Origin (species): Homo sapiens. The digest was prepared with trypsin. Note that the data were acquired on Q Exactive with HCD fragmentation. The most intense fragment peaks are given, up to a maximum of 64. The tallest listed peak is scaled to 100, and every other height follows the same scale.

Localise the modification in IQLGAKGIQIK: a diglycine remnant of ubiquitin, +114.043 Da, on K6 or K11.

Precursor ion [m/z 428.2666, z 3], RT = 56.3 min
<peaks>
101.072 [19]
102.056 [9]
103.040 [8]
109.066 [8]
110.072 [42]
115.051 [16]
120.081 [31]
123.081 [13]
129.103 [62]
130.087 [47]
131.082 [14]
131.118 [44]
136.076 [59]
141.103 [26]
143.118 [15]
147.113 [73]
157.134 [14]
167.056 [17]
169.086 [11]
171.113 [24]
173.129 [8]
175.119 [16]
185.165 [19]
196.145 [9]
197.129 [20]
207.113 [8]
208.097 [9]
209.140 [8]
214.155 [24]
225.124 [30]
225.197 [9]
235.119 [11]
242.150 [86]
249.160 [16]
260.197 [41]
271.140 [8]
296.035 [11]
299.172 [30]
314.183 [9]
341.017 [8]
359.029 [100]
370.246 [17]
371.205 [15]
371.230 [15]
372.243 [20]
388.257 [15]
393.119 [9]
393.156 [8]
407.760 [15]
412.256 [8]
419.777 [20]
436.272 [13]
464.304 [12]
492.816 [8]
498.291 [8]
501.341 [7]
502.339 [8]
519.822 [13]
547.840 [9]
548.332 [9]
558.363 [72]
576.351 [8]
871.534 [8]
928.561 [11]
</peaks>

The residue carrying it is K6: IQLGAK(gg)GIQIK. Fits K6, not K11: y1 at 147.113, y2 at 260.197 and y5 at 558.363.

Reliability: secure, 99%
Annotated peaks:
147.113	y1
260.197	y2
388.257	y3
501.341	y4
558.363	y5
871.534	y7
436.272	y7^2+
928.561	y8
242.150	b2
412.256	b4
129.103	y1-H2O
130.087	y1-NH3
370.246	y3-H2O
371.230	y3-NH3
225.124	b2-NH3
214.155	a2
299.172	internal-QLG
371.205	internal-GAK(gg)
101.072	immonium Q